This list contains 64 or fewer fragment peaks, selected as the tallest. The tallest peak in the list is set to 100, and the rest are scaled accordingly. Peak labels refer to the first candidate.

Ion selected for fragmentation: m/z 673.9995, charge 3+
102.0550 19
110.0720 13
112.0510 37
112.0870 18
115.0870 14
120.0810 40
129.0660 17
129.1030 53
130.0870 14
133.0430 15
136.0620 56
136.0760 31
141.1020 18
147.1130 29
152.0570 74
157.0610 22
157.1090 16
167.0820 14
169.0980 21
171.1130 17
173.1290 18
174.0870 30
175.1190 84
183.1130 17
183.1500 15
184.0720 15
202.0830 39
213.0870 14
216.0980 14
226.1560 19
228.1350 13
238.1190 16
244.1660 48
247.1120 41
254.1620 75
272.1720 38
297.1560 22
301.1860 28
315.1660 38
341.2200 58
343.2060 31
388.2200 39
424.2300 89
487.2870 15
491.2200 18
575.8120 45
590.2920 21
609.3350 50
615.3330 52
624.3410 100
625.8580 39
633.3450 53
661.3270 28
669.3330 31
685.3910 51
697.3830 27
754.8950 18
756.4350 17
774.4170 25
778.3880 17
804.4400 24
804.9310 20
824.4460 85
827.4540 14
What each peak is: {"y1": 147.1130, "y2": 244.1660, "y3": 301.1860, "y4": 388.2200, "y5": 487.2870, "y7": 685.3910, "y8": 756.4350, "y9": 827.4540, "b2": 202.0830, "b3": 315.1660, "y1-H2O": 129.1030, "y1-NH3": 130.0870, "y2-H2O": 226.1560, "y14-H3PO4++": 697.3830, "y15-H3PO4++": 754.8950, "y16-H3PO4++": 804.4400, "b2-H2O": 184.0720, "b3-H2O": 297.1560, "a2": 174.0870, "Imm-R-NH3": 112.0870}
Leading candidate: NSLVDNRNS(ph)LAAPTVSGPK [99%]
Elemental formula: C81H139N26O32P | Calculated mass: 2018.9786 Da | Error: -1.0 ppm | Backbone bonds with an ion: 10 of 18 | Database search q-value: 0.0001 | Source protein: RNA-binding protein VTS1 (vts1, Q7RZQ3) | Residues: 245-263 | Species: Neurospora crassa

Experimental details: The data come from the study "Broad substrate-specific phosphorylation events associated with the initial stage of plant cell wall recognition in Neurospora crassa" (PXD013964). organism=Neurospora crassa. The protease here was trypsin. Mass spectrometer: Q Exactive.